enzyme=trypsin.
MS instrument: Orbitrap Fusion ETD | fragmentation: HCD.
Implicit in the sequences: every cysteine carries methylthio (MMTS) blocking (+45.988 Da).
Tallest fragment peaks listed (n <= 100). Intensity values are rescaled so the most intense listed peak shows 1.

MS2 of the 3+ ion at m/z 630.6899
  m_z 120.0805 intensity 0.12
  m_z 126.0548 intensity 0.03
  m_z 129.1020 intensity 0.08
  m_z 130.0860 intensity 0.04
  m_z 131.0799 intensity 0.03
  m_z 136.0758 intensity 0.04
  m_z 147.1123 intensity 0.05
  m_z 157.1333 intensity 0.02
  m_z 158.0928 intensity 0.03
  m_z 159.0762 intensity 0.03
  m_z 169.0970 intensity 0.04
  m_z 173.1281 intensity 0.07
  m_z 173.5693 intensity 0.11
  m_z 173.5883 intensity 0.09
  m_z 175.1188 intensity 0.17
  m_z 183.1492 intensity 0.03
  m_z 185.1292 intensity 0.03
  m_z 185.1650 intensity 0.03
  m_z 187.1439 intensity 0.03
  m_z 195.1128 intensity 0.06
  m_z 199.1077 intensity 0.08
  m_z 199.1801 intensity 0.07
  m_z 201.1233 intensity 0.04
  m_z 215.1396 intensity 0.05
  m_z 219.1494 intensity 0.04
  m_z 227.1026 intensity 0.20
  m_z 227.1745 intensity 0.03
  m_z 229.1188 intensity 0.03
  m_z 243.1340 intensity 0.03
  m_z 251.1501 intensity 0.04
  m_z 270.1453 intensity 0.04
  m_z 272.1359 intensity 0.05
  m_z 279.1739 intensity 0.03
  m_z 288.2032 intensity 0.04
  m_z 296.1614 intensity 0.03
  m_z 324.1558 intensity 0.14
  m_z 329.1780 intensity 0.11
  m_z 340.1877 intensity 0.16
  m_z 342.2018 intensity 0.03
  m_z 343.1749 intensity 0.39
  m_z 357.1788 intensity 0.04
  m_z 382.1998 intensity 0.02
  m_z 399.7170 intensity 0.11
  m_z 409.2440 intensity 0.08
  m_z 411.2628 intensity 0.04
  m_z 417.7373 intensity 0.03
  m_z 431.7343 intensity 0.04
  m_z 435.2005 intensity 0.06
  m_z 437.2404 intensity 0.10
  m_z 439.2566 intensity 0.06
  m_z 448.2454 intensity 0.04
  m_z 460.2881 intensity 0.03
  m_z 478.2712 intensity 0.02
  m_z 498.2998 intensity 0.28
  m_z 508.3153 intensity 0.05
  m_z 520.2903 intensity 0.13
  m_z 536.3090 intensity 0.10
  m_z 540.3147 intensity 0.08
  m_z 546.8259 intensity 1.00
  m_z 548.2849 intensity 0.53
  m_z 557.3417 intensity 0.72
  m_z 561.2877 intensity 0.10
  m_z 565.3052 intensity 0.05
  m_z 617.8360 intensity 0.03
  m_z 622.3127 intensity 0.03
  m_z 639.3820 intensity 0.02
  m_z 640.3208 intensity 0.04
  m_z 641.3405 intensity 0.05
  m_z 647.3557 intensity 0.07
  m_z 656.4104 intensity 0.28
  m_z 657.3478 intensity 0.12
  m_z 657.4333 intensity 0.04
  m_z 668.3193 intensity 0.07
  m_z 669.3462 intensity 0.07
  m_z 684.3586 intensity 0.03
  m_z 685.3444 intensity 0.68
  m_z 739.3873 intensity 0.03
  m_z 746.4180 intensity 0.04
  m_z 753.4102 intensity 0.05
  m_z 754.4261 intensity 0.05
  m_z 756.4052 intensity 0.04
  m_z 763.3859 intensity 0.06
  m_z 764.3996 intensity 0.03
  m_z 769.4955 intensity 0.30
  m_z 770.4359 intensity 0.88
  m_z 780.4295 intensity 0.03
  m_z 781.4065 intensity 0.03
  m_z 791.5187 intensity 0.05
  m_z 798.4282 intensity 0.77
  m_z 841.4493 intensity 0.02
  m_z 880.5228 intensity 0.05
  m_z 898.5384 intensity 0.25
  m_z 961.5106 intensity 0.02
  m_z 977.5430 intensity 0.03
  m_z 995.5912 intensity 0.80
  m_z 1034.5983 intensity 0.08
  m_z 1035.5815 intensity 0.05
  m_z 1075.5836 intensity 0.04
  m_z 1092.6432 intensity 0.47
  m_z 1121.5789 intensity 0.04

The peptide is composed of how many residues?
16 amino acid residues.

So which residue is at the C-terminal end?
Arginine, i.e. R.

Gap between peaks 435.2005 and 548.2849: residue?
Observed difference: 113.0844. Matching residue: leucine or isoleucine (L/I). Residue mass: 113.0841.

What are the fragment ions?
| m/z | ion |
|---|---|
| 136.0758 | imm. Y |
| 158.0928 | y1-NH3+ |
| 169.0970 | internal PA |
| 175.1188 | y1+ |
| 187.1439 | internal TL-CO |
| 195.1128 | internal PP |
| 199.1077 | internal PE-CO |
| 215.1396 | internal TL |
| 227.1026 | internal PE |
| 243.1340 | internal EI |
| 251.1501 | internal LH |
| 270.1453 | internal PAT |
| 272.1359 | b2+ |
| 279.1739 | y5++ |
| 288.2032 | y2+ |
| 324.1558 | internal PPE |
| 340.1877 | internal PEI |
| 342.2018 | internal EIV |
| 343.1749 | b5++ |
| 399.7170 | b6++ |
| 435.2005 | b3+ |
| 437.2404 | internal LPPE |
| 439.2566 | internal PEIV |
| 448.2454 | b7++ |
| 460.2881 | y4+ |
| 498.2998 | y9++ |
| 520.2903 | a4+ |
| 536.3090 | internal PPEIV |
| 540.3147 | y5-NH3+ |
| 546.8259 | y10++ |
| 548.2849 | b4+ |
| 557.3417 | y5+ |
| 561.2877 | b9++ |
| 617.8360 | b10++ |
| 639.3820 | y6-NH3+ |
| 656.4104 | y6+ |
| 657.3478 | a5+ |
| 668.3193 | b5-NH3+ |
| 685.3444 | b5+ |
| 769.4955 | y7+ |
| 770.4359 | a6+ |
| 781.4065 | b6-NH3+ |
| 798.4282 | b6+ |
| 880.5228 | y8-H2O+ |
| 898.5384 | y8+ |
| 995.5912 | y9+ |
| 1092.6432 | y10+ |
| 1121.5789 | b9+ |

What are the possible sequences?
1) RDYLHLPPEIVPATLR [99%]